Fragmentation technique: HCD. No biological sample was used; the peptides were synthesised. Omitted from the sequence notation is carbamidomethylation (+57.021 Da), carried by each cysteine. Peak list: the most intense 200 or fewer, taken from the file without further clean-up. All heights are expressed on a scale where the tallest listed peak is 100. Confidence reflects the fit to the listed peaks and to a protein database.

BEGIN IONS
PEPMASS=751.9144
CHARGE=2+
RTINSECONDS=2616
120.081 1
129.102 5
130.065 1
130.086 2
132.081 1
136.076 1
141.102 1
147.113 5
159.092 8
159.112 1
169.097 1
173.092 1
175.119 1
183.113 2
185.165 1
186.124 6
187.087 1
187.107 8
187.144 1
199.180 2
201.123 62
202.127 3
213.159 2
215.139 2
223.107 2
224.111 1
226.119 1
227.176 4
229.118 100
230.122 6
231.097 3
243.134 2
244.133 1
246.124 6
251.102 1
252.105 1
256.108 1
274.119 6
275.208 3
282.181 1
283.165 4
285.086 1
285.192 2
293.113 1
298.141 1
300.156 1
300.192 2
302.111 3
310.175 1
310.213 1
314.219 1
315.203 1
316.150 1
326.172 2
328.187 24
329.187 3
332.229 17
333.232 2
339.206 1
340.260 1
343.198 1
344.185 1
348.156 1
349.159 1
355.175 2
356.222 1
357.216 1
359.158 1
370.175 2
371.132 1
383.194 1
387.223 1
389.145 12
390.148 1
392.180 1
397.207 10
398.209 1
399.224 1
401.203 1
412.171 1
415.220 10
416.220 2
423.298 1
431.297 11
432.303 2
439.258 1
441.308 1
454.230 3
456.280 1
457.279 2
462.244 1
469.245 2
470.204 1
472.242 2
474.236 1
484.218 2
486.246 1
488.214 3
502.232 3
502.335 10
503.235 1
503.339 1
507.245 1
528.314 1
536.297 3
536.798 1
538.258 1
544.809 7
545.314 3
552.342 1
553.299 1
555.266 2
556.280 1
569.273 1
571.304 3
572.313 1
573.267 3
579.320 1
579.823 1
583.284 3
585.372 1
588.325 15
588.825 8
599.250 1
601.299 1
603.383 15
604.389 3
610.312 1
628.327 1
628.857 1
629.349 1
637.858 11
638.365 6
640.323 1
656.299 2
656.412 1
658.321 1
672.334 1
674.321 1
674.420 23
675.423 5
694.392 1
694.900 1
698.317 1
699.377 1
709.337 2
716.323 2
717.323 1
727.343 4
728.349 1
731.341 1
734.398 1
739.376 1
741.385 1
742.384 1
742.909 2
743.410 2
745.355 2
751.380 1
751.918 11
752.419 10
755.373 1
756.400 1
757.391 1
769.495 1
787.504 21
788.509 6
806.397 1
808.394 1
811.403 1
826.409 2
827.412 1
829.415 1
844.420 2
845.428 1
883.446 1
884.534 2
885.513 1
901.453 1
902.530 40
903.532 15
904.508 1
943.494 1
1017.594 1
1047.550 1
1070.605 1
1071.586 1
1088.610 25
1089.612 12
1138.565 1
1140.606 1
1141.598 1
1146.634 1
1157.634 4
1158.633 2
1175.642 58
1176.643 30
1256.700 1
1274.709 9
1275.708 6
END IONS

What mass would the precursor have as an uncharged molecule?
Multiplying (m/z − 1.00728) by 2 gives a neutral mass of 1501.814 Da.

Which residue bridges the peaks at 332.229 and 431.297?
The observed gap, 99.068, agrees with the residue mass of valine (V), 99.068.

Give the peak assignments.
129.102  y1-H2O
130.086  y1-NH3
147.113  y1
159.092  imm(W)
159.112  int(VS-CO)
169.097  int(VS-H2O)
173.092  int(AT)
185.165  int(LV-CO)
186.124  int(GK)
187.107  int(VS)
201.123  a2
202.127  a2 iso1
213.159  int(LV)
229.118  b2
230.122  b2 iso1
246.124  int(SW-CO)
256.108  int(SW-H2O)
274.119  int(SW)
275.208  y2
285.192  int(VGK)
300.156  int(DLA)
300.192  a3
302.111  int(WD)
310.175  b3-H2O
314.219  y3-H2O
315.203  y3-NH3
328.187  b3
329.187  b3 iso1
332.229  y3
333.232  y3 iso1
343.198  int(ATAV)
357.216  int(LATA)
371.132  int(SWD-H2O)
387.223  a4
389.145  int(SWD)
390.148  int(SWD) iso1
397.207  b4-H2O
398.209  b4-H2O iso1
401.203  int(DLAT)
415.220  b4
416.220  b4 iso1
431.297  y4
432.303  y4 iso1
488.214  int(VSWD)
502.232  int(SWDL)
502.335  y5
503.235  int(SWDL) iso1
503.339  y5 iso1
536.297  y10-NH3^2+
536.798  y10-NH3^2+ iso1
544.809  y10^2+
545.314  y10^2+ iso1
579.320  y11-H2O^2+
579.823  y11-H2O^2+ iso1
583.284  b5-H2O
585.372  y6-H2O
588.325  y11^2+
588.825  y11^2+ iso1
601.299  b5
603.383  y6
604.389  y6 iso1
628.857  y12-H2O^2+
629.349  y12-NH3^2+
637.858  y12^2+
638.365  y12^2+ iso1
656.412  y7-H2O
674.420  y7
675.423  y7 iso1
698.317  b6-H2O
716.323  b6
717.323  b6 iso1
742.909  p-H2O^2+
743.410  p-H2O^2+ iso1
751.918  p^2+
752.419  p^2+ iso1
769.495  y8-H2O
787.504  y8
788.509  y8 iso1
811.403  b7-H2O
829.415  b7
902.530  y9
903.532  y9 iso1
1070.605  y10-H2O
1071.586  y10-NH3
1088.610  y10
1089.612  y10 iso1
1157.634  y11-H2O
1158.633  y11-H2O iso1
1175.642  y11
1176.643  y11 iso1
1256.700  y12-H2O
1274.709  y12
1275.708  y12 iso1

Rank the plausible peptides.
DLVSWDLATAVGKK
Probability correct: 0.99

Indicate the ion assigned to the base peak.
m/z 229.118 corresponds to b2, i.e. the first 2 residues (DL), charge 1+.